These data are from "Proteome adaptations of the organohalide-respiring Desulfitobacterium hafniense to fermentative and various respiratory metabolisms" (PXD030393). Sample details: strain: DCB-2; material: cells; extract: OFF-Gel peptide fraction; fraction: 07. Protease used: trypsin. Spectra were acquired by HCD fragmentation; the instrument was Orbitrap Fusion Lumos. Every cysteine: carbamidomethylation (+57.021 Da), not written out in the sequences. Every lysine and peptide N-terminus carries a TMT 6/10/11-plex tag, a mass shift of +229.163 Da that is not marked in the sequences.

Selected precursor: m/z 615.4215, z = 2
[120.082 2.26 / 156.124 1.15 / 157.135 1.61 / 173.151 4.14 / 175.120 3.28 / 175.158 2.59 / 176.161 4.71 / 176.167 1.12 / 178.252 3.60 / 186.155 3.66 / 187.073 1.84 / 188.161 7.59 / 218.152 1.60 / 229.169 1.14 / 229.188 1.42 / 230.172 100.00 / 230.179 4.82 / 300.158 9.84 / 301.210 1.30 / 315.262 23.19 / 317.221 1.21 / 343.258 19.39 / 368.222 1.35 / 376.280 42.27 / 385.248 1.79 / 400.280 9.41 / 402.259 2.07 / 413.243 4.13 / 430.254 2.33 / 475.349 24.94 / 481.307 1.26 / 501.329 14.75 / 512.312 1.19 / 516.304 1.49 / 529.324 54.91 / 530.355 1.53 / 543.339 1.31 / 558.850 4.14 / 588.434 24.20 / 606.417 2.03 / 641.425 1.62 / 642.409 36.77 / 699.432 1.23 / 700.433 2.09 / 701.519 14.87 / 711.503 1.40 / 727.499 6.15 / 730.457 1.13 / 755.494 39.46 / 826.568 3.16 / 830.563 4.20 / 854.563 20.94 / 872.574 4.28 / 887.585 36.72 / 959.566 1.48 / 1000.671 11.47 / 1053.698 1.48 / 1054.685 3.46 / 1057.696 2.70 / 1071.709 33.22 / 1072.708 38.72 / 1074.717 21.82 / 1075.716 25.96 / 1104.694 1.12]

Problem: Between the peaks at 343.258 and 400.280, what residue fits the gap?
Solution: Peak-to-peak difference 57.022; matches glycine (G), residue mass 57.021.

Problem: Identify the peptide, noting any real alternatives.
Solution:
#1 IGEILVK (firm)

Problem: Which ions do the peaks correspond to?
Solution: 187.07 int. GE | 230.17 tag ion | 300.16 int. GEI | 315.26 a1 | 343.26 b1 | 376.28 y1 | 400.28 b2 | 413.24 int. GEIL | 475.35 y2 | 501.33 a3 | 529.32 b3 | 588.43 y3 | 606.42 p-H2O++ | 642.41 b4 | 701.52 y4 | 727.50 a5 | 755.49 b5 | 826.57 a6 | 830.56 y5 | 854.56 b6 | 887.59 y6

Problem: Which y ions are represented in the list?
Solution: y1, y2, y3, y4, y5 and y6.

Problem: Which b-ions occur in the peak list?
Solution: b1, b2, b3, b4, b5 and b6.

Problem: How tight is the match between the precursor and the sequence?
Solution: Referenced to the computed m/z of 615.4153, the error is +10.1 ppm.

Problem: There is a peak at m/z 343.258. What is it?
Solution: The identity of the m/z 343.258 peak is b1: the first residue (I), charge 1+.